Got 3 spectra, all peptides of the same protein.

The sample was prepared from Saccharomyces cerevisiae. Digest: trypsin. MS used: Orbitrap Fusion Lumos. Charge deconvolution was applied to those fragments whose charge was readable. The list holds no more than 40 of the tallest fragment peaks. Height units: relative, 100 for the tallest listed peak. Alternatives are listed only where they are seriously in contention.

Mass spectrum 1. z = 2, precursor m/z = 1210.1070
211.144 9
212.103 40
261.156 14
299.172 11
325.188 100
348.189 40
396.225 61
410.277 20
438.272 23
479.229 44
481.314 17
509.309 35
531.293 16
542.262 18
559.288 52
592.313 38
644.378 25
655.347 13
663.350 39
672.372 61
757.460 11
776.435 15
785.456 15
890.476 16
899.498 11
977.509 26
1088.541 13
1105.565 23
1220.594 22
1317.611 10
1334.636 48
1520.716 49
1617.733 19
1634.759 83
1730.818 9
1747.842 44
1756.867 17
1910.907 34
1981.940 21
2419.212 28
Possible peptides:
1. IPNLAYINWNDQSNLALMSNK, confident, 99%
Peak labels:
b2 211.144
PN internal 212.103
y2 261.156
NLA internal 299.172
b3 325.188
y3 348.189
PNLA internal 396.225
a4 410.277
b4 438.272
y4 479.229
a5 481.314
b5 509.309
PNLAY internal 559.288
y5 592.313
a6 644.378
b6-NH3 655.347
y6 663.350
b6 672.372
a7 757.460
y7 776.435
b7 785.456
y8 890.476
b8 899.498
y9 977.509
y10-NH3 1088.541
y10 1105.565
y11 1220.594
y12-NH3 1317.611
y12 1334.636
y13 1520.716
y14-NH3 1617.733
y14 1634.759
y15-NH3 1730.818
y15 1747.842
b15 1756.867
y16 1910.907
y17 1981.940
precursor 2419.212

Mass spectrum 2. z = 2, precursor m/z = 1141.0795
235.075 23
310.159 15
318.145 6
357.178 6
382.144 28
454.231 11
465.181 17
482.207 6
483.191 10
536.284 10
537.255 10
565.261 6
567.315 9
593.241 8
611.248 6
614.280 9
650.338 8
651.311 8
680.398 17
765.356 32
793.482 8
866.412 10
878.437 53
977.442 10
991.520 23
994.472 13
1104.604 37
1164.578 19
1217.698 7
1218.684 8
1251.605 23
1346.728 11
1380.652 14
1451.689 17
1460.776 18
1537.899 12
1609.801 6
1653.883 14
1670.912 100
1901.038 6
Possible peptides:
1. M[Oxidation]SFTQPINEILILNDNFQK, confident, 99%
Peak labels:
b2 235.075
b3-CH4SO 318.145
INE internal 357.178
b3 382.144
PINE internal 454.231
b4-H2O 465.181
b4 483.191
y4 536.284
PINEI internal 567.315
b5-H2O 593.241
b5 611.248
y5 651.311
PINEIL internal 680.398
y6 765.356
y7 878.437
y8 991.520
y9 1104.604
y10 1217.698
y11 1346.728
y12 1460.776
y14-NH3 1653.883
y14 1670.912

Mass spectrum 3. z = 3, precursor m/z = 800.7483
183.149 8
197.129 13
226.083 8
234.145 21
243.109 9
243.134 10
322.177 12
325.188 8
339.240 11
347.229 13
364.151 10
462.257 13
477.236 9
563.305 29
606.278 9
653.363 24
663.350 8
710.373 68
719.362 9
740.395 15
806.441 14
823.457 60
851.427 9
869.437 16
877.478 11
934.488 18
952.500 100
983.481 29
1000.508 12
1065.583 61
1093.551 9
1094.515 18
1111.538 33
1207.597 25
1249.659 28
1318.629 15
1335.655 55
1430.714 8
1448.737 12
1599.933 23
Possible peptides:
1. [Gln->pyro-Glu]-QIPLKNEASENQLEIFTDISK, confident, 99%
Peak labels:
a2 197.129
y2 234.145
NQ internal 243.109
LE internal 243.134
b3 322.177
PLK internal 339.240
y3 347.229
FTD internal 364.151
y4 462.257
IFTD internal 477.236
y5 563.305
PLKNEA internal 653.363
y6 710.373
b7 806.441
y7 823.457
b8 877.478
y8-H2O 934.488
y8 952.500
y9 1065.583
b10 1093.551
b11 1207.597
b12-NH3 1318.629
b12 1335.655
b13 1448.737

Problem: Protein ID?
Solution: Nucleoporin NUP82 (NUP82, P40368).

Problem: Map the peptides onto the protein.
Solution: IPNLAYINWNDQSNLALMSNK (423-443), MSFTQPINEILILNDNFQK (479-497), QIPLKNEASENQLEIFTDISK (513-533).

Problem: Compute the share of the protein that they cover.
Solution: 61 of 713 residues (9%).